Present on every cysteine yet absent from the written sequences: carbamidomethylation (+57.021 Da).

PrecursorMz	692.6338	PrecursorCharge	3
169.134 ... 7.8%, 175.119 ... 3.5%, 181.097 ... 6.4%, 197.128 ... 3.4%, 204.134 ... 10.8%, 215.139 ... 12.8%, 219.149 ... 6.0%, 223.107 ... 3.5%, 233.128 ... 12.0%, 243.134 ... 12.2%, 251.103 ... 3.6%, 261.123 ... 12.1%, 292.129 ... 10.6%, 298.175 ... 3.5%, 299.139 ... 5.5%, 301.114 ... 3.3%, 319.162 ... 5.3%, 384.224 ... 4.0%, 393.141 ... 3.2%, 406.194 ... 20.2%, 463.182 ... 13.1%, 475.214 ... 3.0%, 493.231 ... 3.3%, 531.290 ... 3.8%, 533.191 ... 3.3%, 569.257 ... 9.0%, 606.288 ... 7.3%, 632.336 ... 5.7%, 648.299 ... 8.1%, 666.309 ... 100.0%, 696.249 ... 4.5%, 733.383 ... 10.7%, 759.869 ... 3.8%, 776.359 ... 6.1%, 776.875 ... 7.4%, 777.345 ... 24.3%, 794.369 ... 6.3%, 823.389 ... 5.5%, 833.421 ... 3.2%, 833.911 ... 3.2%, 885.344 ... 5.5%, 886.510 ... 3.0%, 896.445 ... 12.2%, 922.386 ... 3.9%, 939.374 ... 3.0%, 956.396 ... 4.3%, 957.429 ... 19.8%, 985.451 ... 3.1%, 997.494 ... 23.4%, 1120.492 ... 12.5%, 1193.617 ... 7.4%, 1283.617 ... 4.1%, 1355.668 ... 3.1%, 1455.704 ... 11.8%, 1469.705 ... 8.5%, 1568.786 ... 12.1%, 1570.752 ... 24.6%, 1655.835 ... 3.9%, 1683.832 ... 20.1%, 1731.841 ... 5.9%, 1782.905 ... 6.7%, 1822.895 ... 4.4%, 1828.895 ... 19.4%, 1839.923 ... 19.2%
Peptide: LEYSYNDAYYQPYSDGK
P(correct): 99%
Formula: C95H126N20O33
Theoretical neutral mass: 2074.8796 Da
Mass error: -0.0 ppm
Backbone bonds with an ion: 10 of 16
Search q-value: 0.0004
Species: Nematostella vectensis
Precursor neutral mass: 2074.880 Da
Residues the ladder does not order: L1-E2, Y5-A8, Y13-S14, G16-K17
Peaks accounted for: 204.134 = y2, 215.139 = a2, 223.107 = int(YS-CO), 233.128 = int(PY-CO), 243.134 = b2, 251.103 = int(YS), 261.123 = int(PY), 292.129 = int(YQ), 301.114 = int(NDA), 319.162 = y3, 393.141 = int(YND), 406.194 = b3, 463.182 = int(PYSD), 475.214 = b4-H2O, 493.231 = b4, 569.257 = y5, 648.299 = y6-H2O, 666.309 = y6, 776.359 = y7-H2O, 777.345 = y7-NH3, 794.369 = y7, 939.374 = b8-NH3, 956.396 = b8, 957.429 = y8, 1120.492 = y9

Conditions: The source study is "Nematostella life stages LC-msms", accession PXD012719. The sample was prepared from Nematostella vectensis. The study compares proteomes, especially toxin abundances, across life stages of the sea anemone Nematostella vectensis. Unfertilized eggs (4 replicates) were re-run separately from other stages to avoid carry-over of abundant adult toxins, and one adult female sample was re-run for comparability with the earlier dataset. The enzyme used for digestion was trypsin. The instrument used was Q Exactive. Charge deconvolution was applied to those fragments whose charge was readable.